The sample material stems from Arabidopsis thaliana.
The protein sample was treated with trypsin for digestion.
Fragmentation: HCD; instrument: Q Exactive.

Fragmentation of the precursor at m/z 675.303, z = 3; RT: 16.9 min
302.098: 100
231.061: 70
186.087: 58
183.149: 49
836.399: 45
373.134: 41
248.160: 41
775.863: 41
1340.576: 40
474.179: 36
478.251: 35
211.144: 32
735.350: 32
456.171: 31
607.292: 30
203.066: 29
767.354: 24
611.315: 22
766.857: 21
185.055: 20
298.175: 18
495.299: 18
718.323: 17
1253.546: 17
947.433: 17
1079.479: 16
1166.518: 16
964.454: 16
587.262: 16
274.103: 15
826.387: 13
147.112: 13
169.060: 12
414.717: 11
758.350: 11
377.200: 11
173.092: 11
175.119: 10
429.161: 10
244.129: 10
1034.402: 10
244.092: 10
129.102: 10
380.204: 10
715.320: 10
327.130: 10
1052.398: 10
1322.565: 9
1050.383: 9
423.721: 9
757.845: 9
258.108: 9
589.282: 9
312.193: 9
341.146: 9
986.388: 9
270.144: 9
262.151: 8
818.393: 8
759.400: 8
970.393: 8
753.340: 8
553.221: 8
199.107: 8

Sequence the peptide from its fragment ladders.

The precursor ion (m/z 675.303, charge 3+) has a neutral mass of 2022.887 Da.

y ladder (C-terminus first), start = water + proton (19.018):
y1 147.112: +128.094 = K
y2 248.160: +101.048 = T
y3 377.200: +129.040 = E
y4 478.251: +101.051 = T
y5 607.292: +129.041 = E
y6 735.350: +128.058 = Q
y7 836.399: +101.049 = T
y8 964.454: +128.055 = Q
y9 1079.479: +115.025 = D
y10 1166.518: +87.039 = S
y11 1253.546: +87.028 = S
y12 1340.576: +87.030 = S
From the end of the y ladder to the whole peptide (MH+): 683.32 = a stretch that the mass alone does not identify

Take a proton (1.007) as the start and read the b series from the N-terminus:
b2 231.061: +230.054 = possibly D + D
b3 302.098: +71.037 = A
b4 373.134: +71.036 = A
b5 474.179: +101.045 = T

Joining the ladders at b 474.179 and y 1340.576: 210.15 = tentatively L/I + P, order unknown

From these steps alone: [230.054 Da]AAT[210.15 Da]SSSDQTQETETK.

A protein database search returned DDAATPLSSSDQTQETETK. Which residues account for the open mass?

The gap of 230.054 is DD, calculated 230.054.
The gap of 210.15 is PL, calculated 210.137.
Total: 2022.887 Da calculated, 2022.887 Da from the precursor.

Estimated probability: 99%
Fragment assignments:
* 302.10 = b3
* 231.06 = b2
* 183.15 = PL-CO internal
* 836.40 = y7
* 373.13 = b4
* 248.16 = y2
* 775.86 = y14++
* 1340.58 = y12
* 474.18 = b5
* 478.25 = y4
* 211.14 = PL internal
* 735.35 = y6
* 456.17 = b5-H2O
* 607.29 = y5
* 203.07 = a2
* 767.35 = y14-NH3++
* 766.86 = y14-H2O++
* 298.18 = PLS internal
* 718.32 = y6-NH3
* 1253.55 = y11
* 947.43 = y8-NH3
* 1079.48 = y9
* 1166.52 = y10
* 964.45 = y8
* 587.26 = PLSSSD internal
* 274.10 = a3
* 826.39 = y15++
* 147.11 = y1
* 377.20 = y3
* 173.09 = AT internal
* 244.13 = AAT internal
* 244.09 = DQ internal
* 129.10 = y1-H2O
* 1322.57 = y12-H2O
* 258.11 = QE internal
* 589.28 = y5-H2O
* 312.19 = TPL internal
* 270.14 = ATP internal
* 818.39 = y7-H2O
* 753.34 = b8-H2O
* 553.22 = b6-H2O
* 199.11 = TP internal